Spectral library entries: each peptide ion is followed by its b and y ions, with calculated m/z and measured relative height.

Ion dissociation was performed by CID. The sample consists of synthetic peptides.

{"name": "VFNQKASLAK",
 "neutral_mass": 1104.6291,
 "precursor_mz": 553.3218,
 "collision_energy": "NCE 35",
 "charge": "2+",
 "mz": [218.150, 247.144, 331.234, 344.692, 361.187, 373.232, 418.266, 430.253, 444.751, 489.246, 503.788, 617.398, 688.378, 745.457, 775.410, 859.500, 888.494, 959.531, 1006.568],
 "intensity": [110, 200, 50, 10, 80, 20, 240, 919, 10, 579, 999, 440, 120, 260, 50, 939, 150, 310, 40],
 "annotation": ["y2", "b2", "y3", "b6^2", "b3", "y7^2", "y4", "y8^2", "b8^2", "b4", "y9^2", "y6", "b6", "y7", "b7", "y8", "b8", "b9", "y9"]}

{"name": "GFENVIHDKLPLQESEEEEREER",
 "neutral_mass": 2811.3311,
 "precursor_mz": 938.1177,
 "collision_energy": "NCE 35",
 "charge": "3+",
 "mz": [304.162, 359.678, 424.199, 433.204, 448.183, 488.720, 547.251, 589.305, 596.757, 660.335, 661.279, 718.348, 725.308, 781.850, 797.394, 830.376, 847.390, 886.919, 912.421, 918.960, 950.966, 976.433, 1008.479, 1040.516, 1048.003, 1077.009, 1112.524, 1133.551, 1153.600, 1183.085, 1190.574, 1192.508, 1240.107, 1255.096, 1304.628, 1319.617, 1363.737, 1620.838],
 "intensity": [70, 10, 20, 20, 20, 30, 60, 30, 80, 30, 20, 100, 20, 20, 80, 400, 20, 220, 130, 40, 539, 20, 480, 50, 20, 999, 40, 719, 60, 90, 20, 30, 60, 300, 30, 130, 10, 20],
 "annotation": ["y2", "y5^2", "y6^2", "y3", "b4", "y7^2", "b5", "y4", "y9^2", "b6", "y10^2", "y5", "y11^2", "y12^2", "b7", "y13^2", "y6", "y14^2", "b8", "b16^2", "y15^2", "y7", "y16^2", "b9", "b18^2", "y17^2", "b19^2", "y18^2", "b10", "y19^2", "b20^2", "y9", "y20^2", "b21^2", "y21^2", "b22^2", "b12", "b14"]}

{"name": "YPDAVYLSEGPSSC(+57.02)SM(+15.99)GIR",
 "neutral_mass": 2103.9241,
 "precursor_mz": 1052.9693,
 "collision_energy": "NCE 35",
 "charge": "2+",
 "mz": [345.224, 376.150, 447.187, 492.260, 546.256, 579.292, 642.271, 709.319, 739.323, 780.345, 822.403, 826.355, 829.879, 865.398, 909.435, 913.387, 922.911, 971.438, 1010.439, 1038.478, 1067.461, 1095.499, 1196.503, 1279.584, 1283.536, 1366.616, 1396.620, 1526.647, 1559.683, 1613.679, 1658.751, 1729.788, 1760.714, 1844.815, 1930.820],
 "intensity": [20, 40, 60, 20, 200, 40, 20, 170, 80, 70, 300, 110, 10, 30, 60, 40, 10, 50, 539, 260, 889, 150, 370, 30, 999, 30, 430, 30, 569, 10, 60, 40, 20, 20, 70],
 "annotation": ["y3", "b3", "b4", "y4", "b5", "y5", "y12^2", "b6", "y6", "y14^2", "b7", "y7", "y15^2", "y16^2", "b8", "y8", "y17^2", "y18^2", "y9", "b9", "y10", "b10", "y11", "b12", "y12", "b13", "y13", "b14", "y14", "b15", "y15", "y16", "b16", "y17", "b18"]}

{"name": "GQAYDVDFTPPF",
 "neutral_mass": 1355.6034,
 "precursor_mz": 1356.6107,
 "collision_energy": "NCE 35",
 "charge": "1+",
 "mz": [461.239, 634.283, 723.335, 749.310, 896.378, 997.426, 1094.479, 1171.531],
 "intensity": [10, 30, 10, 40, 100, 999, 30, 10],
 "annotation": ["y4", "b6", "y6", "b7", "b8", "b9", "b10", "y10"]}